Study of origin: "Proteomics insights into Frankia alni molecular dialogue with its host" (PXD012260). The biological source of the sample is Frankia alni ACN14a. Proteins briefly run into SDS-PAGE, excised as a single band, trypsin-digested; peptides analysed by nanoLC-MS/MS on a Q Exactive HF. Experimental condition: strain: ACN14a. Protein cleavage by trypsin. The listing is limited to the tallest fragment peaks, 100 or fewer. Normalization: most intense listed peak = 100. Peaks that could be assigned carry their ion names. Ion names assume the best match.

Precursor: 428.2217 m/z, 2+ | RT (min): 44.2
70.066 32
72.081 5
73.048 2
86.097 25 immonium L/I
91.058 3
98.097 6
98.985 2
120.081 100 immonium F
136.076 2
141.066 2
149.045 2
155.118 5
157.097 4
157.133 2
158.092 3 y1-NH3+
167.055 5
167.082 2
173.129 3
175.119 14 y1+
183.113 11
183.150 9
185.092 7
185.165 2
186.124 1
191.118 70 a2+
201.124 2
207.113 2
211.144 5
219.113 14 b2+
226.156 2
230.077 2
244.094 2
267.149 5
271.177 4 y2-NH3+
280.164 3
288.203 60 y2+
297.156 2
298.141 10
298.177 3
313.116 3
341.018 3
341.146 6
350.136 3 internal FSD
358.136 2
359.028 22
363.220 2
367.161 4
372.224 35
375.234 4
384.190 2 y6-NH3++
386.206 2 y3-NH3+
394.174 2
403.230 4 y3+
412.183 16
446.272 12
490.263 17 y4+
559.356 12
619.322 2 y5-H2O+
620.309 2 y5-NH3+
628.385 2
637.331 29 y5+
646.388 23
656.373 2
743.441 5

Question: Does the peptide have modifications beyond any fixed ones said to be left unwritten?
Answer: The answer is no.

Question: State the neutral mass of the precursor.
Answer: Subtract 1.00728 from the m/z and multiply the result by 2: 854.429 Da.

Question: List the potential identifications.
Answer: AFFSDLR
P(correct): 0.99
Close rivals: none in contention
Probable co-eluting peptide: LPSLASLR (2+, m/z 428.77): b2+ 211.14, b3+ 298.18, y3+ 375.23, y4+ 446.27, y5+ 559.36, y6+ 646.39, y7+ 743.44